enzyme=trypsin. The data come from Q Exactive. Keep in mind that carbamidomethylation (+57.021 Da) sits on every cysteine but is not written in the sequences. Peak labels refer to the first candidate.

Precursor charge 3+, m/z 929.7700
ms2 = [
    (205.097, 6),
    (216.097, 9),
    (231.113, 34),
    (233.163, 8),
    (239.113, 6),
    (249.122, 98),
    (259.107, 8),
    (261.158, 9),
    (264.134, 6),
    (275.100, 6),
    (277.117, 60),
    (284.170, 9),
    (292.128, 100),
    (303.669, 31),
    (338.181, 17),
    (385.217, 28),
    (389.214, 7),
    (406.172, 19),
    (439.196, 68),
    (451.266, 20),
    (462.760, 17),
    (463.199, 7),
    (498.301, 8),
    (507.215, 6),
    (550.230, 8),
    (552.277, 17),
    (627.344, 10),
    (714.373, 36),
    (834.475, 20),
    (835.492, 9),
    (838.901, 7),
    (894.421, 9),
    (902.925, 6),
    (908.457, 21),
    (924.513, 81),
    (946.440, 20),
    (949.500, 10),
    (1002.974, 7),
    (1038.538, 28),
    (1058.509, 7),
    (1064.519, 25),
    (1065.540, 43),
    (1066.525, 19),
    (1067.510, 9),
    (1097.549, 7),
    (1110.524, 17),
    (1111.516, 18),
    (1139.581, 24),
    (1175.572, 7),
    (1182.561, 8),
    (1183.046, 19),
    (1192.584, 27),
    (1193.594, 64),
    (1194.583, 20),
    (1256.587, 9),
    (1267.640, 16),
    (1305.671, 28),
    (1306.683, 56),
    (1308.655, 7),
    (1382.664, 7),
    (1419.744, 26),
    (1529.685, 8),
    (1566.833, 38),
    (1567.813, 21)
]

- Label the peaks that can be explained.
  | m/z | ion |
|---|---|
| 284.170 | y2 |
| 385.217 | y3 |
| 498.301 | y4 |
| 627.344 | y5 |
| 714.373 | y6 |
| 924.513 | y8 |
| 462.760 | y8^2 |
| 1038.538 | y9 |
| 1139.581 | y10 |
| 1267.640 | y11 |
| 1382.664 | y12 |
| 838.901 | y14^2 |
| 902.925 | y15^2 |
| 946.440 | y16^2 |
| 1002.974 | y17^2 |
| 1110.524 | y19^2 |
| 1182.561 | y21^2 |
| 277.117 | b2 |
| 1111.516 | b10 |
| 894.421 | y15-17^2 |
| 1058.509 | y18-17^2 |
| 259.107 | b2-18 |
| 406.172 | b3-18 |
| 463.199 | b4-18 |
| 550.230 | b5-18 |
| 249.122 | a2 |
| 292.128 | internal FGS |
| 439.196 | internal FFGS |

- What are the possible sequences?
  1) EFFGSSQLSQFM[Oxidation]DQTNPLSEITHK	almost certain, 99%

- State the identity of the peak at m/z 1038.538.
  m/z 1038.538 is due to y9, that is, the last 9 residues (NPLSEITHK), charge 1+.

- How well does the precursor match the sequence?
  Since the calculated m/z is 929.7692, the error works out to +0.9 ppm.